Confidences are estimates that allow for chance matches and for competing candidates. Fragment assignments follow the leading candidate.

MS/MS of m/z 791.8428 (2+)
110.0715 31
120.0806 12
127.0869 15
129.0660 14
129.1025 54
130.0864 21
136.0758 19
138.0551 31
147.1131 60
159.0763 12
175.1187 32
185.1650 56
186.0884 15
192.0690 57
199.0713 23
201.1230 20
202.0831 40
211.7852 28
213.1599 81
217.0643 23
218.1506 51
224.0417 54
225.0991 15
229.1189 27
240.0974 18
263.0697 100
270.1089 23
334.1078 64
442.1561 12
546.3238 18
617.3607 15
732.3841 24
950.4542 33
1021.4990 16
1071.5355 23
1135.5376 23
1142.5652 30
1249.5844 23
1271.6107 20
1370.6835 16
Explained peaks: [(147.11, "y1 +K"), (218.15, "y2 +A"), (546.32, "y5 +NTL"), (617.36, "y6 +A"), (732.38, "y7 +D"), (950.45, "y8 +W(diox)"), (1021.50, "y9 +A"), (1135.54, "y10 +N"), (1249.58, "y11 +N"), (263.07, "b2 +M(ox)D"), (334.11, "b3 +A"), (129.10, "y1-H2O"), (130.09, "y1-NH3"), (201.12, "y2-NH3"), (199.07, "b2-CH4SO"), (270.11, "b3-CH4SO")]
Plausible peptides:
1. M(ox)DANNAW(diox)DANTLAK: fairly confident, 90%
Formula: C64H99N19O26S
Monoisotopic mass: 1581.6729 Da
Error: -1.2 ppm
Share of listed intensity explained: 45%
Protein match: Uncharacterized ABC transporter ATP-binding protein YfmR (yfmR, O06476)
Location: 128-141
Species: Bacillus subtilis
Neutral mass: 1581.671 Da

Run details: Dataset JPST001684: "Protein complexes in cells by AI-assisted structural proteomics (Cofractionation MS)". The sample material stems from Bacillus subtilis subsp. subtilis str. 168. Experimental condition: strain: 168. Protease for the digest: trypsin. Instrument: Q Exactive.